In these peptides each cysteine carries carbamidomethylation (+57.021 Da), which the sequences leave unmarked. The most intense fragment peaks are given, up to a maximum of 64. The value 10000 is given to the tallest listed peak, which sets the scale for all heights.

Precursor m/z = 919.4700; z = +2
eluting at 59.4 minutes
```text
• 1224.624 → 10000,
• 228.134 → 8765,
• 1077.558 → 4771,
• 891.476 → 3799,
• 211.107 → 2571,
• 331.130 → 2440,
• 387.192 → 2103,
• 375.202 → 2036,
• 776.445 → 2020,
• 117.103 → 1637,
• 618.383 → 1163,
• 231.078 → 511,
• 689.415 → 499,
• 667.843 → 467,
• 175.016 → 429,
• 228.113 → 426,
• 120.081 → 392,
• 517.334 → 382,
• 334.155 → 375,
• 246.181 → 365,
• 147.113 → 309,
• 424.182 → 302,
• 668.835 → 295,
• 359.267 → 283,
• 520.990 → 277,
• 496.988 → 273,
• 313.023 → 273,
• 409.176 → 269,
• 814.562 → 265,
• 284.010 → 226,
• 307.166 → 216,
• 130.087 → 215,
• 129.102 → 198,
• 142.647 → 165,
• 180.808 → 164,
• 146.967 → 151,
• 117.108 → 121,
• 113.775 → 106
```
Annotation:
- y1, 147.113
- y2, 246.181
- y3, 359.267
- y5, 517.334
- y6, 618.383
- y7, 689.415
- y8, 776.445
- y9, 891.476
- y10, 1077.558
- y11, 1224.624
- b4, 387.192
- y1-H2O, 129.102
- y1-NH3, 130.087
- y12-H2O²⁺, 667.843
- internal VQ, 228.134
- internal FW, 334.155
- internal VQF, 375.202
- immonium F, 120.081
Candidates:
#1 [+43.0058]-SAGKVQFWDSATGTLVK - highly likely, 85%
#2 something else - less likely, 15%
Modifications: carbamylation on the N-terminus; Monoisotopic mass: 1836.9370 Da; Species: Homo sapiens; Observed mass: 1836.925 Da; Order not shown by the fragments: S1-K4, V5-Q6, G13-T14

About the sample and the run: The sample analysed here came from Homo sapiens. The spectra were recorded with HCD fragmentation.